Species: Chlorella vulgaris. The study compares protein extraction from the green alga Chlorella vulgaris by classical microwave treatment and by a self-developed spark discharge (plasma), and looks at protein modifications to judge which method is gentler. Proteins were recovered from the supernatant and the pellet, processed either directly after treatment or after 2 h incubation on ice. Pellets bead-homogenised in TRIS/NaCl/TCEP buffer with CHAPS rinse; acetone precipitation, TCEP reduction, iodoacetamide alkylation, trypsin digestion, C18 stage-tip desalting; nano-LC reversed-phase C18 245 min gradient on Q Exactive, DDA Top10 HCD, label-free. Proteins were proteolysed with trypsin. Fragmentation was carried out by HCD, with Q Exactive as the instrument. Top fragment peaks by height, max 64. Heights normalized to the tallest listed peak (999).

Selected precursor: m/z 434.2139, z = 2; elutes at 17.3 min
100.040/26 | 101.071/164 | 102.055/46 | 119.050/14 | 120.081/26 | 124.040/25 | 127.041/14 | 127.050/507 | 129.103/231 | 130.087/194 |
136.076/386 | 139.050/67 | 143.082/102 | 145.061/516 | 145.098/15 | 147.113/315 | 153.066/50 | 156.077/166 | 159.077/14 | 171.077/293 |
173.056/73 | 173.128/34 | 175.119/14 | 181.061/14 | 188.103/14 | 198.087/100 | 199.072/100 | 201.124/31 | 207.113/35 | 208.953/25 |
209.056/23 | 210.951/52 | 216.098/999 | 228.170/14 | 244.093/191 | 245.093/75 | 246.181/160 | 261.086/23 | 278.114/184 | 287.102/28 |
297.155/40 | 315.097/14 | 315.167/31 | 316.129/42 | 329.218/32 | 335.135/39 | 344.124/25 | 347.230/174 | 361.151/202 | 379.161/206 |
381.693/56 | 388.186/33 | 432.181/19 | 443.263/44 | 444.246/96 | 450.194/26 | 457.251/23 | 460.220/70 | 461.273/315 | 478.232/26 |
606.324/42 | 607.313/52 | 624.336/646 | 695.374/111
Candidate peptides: {"[+57.0215]-DAYNTVK": "probable"}
Mods: carbamidomethylation on the N-terminus | Elemental formula: C37H58N10O14 | Calculated monoisotopic mass: 866.4134 Da | Precursor mass error: -0.2 ppm | Share of listed intensity explained: 67% | Order not fixed by the main ion series: none
Annotated peaks: y1-H2O at 129.10 | y1-NH3 at 130.09 | immonium Y at 136.08 | a1 at 145.06 | y1 at 147.11 | b1 at 173.06 | internal TV-CO at 173.13 | internal TV at 201.12 | a2 at 216.10 | y2-H2O at 228.17 | b2 at 244.09 | y2 at 246.18 | internal YN at 278.11 | internal NTV-H2O at 297.16 | internal NTV at 315.17 | y3-H2O at 329.22 | y3 at 347.23 | a3 at 379.16 | y4-H2O at 443.26 | y4-NH3 at 444.25 | y4 at 461.27 | internal YNTV at 478.23 | y5-H2O at 606.32 | y5-NH3 at 607.31 | y5 at 624.34 | y6 at 695.37